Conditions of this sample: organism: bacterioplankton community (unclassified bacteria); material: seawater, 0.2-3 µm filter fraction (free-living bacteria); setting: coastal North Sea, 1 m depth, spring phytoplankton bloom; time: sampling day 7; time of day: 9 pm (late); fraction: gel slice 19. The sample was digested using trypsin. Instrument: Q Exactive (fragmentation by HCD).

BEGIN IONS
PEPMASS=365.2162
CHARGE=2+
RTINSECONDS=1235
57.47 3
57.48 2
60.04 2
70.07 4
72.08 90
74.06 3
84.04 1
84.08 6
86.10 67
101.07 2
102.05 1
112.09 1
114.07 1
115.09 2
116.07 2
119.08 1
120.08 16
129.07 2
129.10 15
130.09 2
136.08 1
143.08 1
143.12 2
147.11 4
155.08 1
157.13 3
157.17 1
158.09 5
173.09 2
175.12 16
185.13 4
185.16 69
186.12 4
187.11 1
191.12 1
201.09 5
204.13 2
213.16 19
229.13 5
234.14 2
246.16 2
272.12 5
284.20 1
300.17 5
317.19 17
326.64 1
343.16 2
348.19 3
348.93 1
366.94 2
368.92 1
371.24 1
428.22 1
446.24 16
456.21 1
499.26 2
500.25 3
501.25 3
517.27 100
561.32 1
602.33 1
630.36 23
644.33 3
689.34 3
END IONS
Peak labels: nothing assigned
Sequences that fit: unidentified
Precursor neutral mass: 728.418 Da